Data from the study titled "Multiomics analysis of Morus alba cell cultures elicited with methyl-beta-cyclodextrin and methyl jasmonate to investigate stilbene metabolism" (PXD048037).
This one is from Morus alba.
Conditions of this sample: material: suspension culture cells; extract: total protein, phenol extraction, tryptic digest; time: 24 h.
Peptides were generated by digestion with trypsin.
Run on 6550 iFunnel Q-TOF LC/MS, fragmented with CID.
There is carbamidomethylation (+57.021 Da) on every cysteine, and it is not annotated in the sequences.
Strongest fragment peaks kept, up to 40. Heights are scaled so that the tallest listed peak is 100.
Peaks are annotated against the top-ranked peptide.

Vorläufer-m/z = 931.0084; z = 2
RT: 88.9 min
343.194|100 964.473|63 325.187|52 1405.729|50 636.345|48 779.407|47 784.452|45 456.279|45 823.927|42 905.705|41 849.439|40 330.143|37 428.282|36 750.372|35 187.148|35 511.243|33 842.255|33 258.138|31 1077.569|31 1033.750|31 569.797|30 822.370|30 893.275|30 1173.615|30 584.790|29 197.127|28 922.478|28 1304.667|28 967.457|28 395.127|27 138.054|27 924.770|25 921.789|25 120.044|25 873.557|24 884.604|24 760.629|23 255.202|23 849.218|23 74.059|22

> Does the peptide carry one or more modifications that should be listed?
No modifications to list.

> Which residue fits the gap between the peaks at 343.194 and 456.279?
Delta = 113.085; match: leucine or isoleucine (L/I) (residue mass 113.084).

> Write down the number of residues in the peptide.
The peptide is 17 residues long.

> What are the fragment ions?
y5 = 636.345 | y6 +N = 750.372 | y7 +V = 849.439 | y8 +D = 964.473 | y9 +L = 1077.569 | y11 +NL = 1304.667 | y12 +T = 1405.729 | y15++ +AGI = 823.927 | b4 = 343.194 | b5 +I = 456.279 | b8 +TNL = 784.452 | y2-H2O = 258.138 | y10-NH3 = 1173.615 | y14-H2O++ = 779.407 | b2-H2O = 197.127 | b4-H2O = 325.187 | a5 = 428.282 | precursor-NH3++ = 922.478 | imm(T) = 74.059

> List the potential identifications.
ITAGITNLLDVNFNVEK (confidence 0.99)

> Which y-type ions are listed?
y5, y6, y7, y8, y9, y11, y12 and y15.

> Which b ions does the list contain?
b4, b5 and b8.

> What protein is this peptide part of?
Acylpyruvase FAHD1 (L484_007204, W9SF71, Morus notabilis), residues 201 to 217.